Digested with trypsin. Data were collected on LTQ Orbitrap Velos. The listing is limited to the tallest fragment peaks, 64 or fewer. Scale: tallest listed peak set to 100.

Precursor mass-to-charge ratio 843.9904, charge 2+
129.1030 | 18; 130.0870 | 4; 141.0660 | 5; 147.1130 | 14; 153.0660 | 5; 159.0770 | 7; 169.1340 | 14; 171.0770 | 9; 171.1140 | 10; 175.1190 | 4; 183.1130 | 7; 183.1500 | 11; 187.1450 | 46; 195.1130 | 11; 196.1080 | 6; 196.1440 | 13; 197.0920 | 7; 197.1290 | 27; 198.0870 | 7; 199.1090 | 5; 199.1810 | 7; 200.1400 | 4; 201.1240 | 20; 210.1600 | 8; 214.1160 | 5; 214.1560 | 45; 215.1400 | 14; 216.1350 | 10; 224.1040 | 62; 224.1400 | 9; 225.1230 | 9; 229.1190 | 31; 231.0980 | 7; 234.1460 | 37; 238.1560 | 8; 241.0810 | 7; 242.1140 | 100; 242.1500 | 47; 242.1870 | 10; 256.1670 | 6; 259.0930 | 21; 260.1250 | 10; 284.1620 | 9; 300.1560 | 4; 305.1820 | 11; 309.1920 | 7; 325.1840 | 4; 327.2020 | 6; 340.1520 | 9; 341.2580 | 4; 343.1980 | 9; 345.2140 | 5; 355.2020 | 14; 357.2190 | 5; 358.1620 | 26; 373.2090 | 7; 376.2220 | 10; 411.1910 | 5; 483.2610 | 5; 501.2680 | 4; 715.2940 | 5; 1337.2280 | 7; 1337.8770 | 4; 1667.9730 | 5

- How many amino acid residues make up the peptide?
  16 residues long.

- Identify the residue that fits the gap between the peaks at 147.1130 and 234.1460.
  The step is 87.0330; serine (S) has residue mass 87.0320 and matches it.

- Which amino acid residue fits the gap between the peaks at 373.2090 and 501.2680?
  The distance between the peaks is 128.0590, which fits the residue mass of glutamine (Q), 128.0586.

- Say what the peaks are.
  [(129.1030, "y1-H2O"), (130.0870, "y1-NH3"), (141.0660, "b2-H2O"), (147.1130, "y1"), (159.0770, "b2"), (216.1350, "y2-H2O"), (234.1460, "y2"), (242.1140, "b3-H2O"), (242.1500, "int(VAA)"), (260.1250, "b3"), (300.1560, "int(EVA)"), (305.1820, "y3"), (340.1520, "int(VEE-H2O)"), (341.2580, "int(IKV)"), (343.1980, "int(TIQ)"), (345.2140, "a4"), (355.2020, "b4-H2O"), (358.1620, "int(VEE)"), (373.2090, "b4"), (376.2220, "y4"), (483.2610, "b5-H2O"), (501.2680, "b5")]

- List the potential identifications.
  ASTIQIIKVEEVAASK (near certain)

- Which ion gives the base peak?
  The peak at m/z 242.1140 is assigned to b3-H2O, which represents the first 3 residues (AST), charge 1+ after loss of water.